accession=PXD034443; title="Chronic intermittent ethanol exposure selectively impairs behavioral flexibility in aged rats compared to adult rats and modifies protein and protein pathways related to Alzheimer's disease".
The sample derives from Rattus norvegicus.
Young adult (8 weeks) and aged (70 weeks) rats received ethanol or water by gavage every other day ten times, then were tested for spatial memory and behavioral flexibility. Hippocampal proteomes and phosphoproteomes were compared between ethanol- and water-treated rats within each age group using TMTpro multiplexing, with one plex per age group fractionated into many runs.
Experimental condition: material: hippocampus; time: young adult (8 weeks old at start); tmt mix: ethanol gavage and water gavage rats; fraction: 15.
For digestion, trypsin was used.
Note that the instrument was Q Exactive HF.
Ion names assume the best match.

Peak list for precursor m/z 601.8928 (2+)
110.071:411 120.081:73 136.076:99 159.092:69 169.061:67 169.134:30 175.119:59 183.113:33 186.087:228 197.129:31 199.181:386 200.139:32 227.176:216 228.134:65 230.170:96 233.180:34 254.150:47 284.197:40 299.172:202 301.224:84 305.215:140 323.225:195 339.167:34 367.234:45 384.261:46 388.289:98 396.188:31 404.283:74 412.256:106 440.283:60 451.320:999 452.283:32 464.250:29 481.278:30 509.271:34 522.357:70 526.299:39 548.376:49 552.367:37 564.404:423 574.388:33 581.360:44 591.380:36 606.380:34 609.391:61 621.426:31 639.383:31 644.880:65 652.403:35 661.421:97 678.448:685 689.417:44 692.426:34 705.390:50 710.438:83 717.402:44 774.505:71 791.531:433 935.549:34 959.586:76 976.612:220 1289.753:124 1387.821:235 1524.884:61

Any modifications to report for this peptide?
Yes - a TMTpro tag on K8.

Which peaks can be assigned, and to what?
451.320: y(1) +K[TMTpro], 564.404: y(2) +L, 678.448: y(3) +N, 791.531: y(4) +L, 976.612: y(6) +GQ, 227.176: b(2) +LI, 284.197: b(3) +G, 412.256: b(4) +Q, 639.383: b(6) +LN, 661.421: y(3)-NH3, 774.505: y(4)-NH3, 959.586: y(6)-NH3, 199.181: a(2), 384.261: a(4), 186.087: internal GQ, 200.139: internal LN-CO, 228.134: internal LN, 299.172: internal IGQ, 305.215: whole tag

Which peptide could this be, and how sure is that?
LIGQLNLK[TMTpro], 99%

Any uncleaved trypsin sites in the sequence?
The peptide contains none.

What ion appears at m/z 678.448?
For m/z 678.448, the assignment is y(3): the last 3 residues (NLK), charge 1+.

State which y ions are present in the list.
y1, y2, y3, y4 and y6.